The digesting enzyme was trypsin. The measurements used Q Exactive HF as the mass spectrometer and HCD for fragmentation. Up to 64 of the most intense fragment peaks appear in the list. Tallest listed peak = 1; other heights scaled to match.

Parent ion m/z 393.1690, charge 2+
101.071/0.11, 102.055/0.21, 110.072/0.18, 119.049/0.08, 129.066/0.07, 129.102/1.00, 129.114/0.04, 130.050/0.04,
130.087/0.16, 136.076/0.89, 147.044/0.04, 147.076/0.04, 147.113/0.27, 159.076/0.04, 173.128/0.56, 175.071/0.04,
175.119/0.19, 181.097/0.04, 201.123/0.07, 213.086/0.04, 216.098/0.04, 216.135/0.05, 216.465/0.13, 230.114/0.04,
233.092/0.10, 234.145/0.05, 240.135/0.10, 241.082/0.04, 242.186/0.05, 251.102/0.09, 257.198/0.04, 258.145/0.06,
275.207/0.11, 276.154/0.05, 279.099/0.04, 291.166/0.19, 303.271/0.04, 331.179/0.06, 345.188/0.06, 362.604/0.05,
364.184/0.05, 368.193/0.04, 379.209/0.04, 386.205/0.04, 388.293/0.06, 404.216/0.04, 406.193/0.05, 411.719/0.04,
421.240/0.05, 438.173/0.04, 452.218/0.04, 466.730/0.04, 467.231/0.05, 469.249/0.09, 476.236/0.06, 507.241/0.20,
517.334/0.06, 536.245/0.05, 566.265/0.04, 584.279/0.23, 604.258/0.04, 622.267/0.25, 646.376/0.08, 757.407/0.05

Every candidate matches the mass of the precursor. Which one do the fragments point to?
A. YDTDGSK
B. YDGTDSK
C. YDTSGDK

Option: A; peptide: YDTDGSK.

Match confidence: 0.99
Peak labels: y1-H2O = 129.102 | y1-NH3 = 130.087 | Imm-Y = 136.076 | y1 = 147.113 | y2-H2O = 216.135 | y2 = 234.145 | a2 = 251.102 | b2 = 279.099 | y3 = 291.166 | y4 = 406.193 | y5 = 507.241 | y6-H2O = 604.258 | y6 = 622.267